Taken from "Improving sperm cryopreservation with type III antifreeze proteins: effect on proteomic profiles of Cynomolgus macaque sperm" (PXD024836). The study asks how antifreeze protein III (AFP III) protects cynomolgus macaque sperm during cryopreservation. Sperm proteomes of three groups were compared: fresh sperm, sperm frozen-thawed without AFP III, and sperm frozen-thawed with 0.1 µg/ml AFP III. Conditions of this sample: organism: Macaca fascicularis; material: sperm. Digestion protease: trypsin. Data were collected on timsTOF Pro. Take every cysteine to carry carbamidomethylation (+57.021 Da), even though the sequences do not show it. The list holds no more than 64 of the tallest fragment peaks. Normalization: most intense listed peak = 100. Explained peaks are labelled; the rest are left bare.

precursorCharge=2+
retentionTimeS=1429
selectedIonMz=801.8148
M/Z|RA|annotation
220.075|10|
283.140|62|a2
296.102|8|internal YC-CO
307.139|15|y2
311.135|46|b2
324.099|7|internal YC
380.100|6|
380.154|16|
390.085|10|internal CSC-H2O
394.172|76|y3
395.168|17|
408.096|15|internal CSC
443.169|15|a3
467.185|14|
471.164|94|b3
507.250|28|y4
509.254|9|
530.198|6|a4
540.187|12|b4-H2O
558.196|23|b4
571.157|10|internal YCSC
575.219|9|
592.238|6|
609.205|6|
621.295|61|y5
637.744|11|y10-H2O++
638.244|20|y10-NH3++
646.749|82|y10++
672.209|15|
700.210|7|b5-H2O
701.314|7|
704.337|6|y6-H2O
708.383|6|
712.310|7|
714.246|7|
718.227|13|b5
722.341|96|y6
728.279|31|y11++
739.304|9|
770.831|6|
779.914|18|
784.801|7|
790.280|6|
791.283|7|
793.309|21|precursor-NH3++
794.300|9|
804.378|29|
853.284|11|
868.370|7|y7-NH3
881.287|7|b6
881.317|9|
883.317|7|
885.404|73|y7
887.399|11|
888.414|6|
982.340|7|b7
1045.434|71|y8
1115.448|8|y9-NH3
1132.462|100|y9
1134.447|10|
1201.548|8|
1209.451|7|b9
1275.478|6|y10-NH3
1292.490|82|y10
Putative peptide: FYCSCYTNLSCK - 99%
Mods: only the fixed ones | Precursor mass error: -10.1 ppm | Share of listed intensity explained: 80% | Bond coverage: 10 of 11 | Measured neutral mass: 1601.615 Da